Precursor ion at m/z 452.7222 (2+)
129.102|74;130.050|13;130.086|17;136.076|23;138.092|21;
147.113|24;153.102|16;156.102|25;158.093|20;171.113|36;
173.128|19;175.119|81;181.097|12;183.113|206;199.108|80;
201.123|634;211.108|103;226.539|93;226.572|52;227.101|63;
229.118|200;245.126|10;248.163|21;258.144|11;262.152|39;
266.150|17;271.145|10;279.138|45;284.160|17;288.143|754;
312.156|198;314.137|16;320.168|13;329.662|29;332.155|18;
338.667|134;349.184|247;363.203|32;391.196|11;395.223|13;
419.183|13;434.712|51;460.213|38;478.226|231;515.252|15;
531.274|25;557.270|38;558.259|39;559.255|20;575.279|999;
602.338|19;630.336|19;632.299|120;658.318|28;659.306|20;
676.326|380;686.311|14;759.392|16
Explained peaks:
- y1 +R, 175.119
- y2 +S, 262.152
- y3 +S, 349.184
- y4 +E, 478.226
- y5 +P, 575.279
- y5^2, 288.143
- y6 +T, 676.326
- y6^2, 338.667
- b2 +EV, 229.118
- y1-NH3, 158.093
- y2-NH3, 245.126
- y3-NH3, 332.155
- y4-H2O, 460.213
- y5-H2O, 557.270
- y5-H2O^2, 279.138
- y6-H2O, 658.318
- y6-NH3, 659.306
- y6-H2O^2, 329.662
- b2-H2O, 211.108
- b3-H2O, 312.156
- a2, 201.123
- internal TP-CO, 171.113
- internal TP-H2O, 181.097
- internal TP, 199.108
- internal PE, 227.101
- internal PES, 314.137
Best hit: EVTPESSR
Posterior probability: 99%
Not ruled out: none in contention
Monoisotopic mass: 903.4298 Da
Mass error: +0.1 ppm
Matched intensity: 80%
Bonds covered: 6 of 7
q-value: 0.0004
Source protein: L-lysine 2,3-aminomutase (ablA, A0ABX5QU99)
Residues whose order the peaks leave open: E1-V2

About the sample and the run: organism=Fervidobacterium changbaicum. Conditions of this sample: strain: CBS-1; genome: CP026721. Enzyme: trypsin. Instrument | Orbitrap Exploris 480.